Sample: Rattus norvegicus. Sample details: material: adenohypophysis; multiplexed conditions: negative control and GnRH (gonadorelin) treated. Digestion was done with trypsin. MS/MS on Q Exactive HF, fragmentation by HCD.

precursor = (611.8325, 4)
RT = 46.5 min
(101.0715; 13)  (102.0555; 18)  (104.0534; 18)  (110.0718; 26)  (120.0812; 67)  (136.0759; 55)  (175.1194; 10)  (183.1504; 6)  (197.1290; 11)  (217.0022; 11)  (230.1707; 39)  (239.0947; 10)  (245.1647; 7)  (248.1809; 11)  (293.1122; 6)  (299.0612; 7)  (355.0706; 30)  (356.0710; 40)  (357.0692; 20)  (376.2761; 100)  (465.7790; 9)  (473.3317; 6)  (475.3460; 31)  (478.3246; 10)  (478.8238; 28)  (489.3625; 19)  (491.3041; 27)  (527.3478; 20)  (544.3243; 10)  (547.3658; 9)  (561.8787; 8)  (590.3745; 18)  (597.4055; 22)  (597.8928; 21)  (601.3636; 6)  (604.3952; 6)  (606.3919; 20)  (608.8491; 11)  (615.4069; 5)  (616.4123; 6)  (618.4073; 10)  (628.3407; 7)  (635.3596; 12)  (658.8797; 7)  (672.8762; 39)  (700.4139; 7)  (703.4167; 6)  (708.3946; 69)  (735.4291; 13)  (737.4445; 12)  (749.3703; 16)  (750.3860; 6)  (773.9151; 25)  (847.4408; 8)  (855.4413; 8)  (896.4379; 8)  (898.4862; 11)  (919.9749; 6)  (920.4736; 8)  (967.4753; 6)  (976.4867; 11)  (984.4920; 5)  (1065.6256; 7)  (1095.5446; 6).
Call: (tmt)-K(tmt)LEEEEQAMYEMVK(tmt) [99%]
Elemental formula: C99[13C]12H181N20[15N]3O33S2; Calculated monoisotopic mass: 2443.2947 Da; Precursor error: +2.5 ppm; Intensity explained: 45%; Cleavages seen: 9 of 13; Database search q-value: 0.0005; Neutral mass: 2443.301 Da; Residues the ladder does not order: K1-E5
Fragment ions:
y1: 376.2761
y2: 475.3460
y3: 606.3919
y4: 735.4291
y5: 898.4862
b5++: 544.3243
b6++: 608.8491
b7++: 672.8762
b8++: 708.3946
b9++: 773.9151
b10++: 855.4413
b11++: 919.9749
b12-H2O++: 976.4867
imm Q: 101.0715
imm E: 102.0555
imm M: 104.0534
imm Y: 136.0759
tag ion: 230.1707
b11++ isotope: 920.4736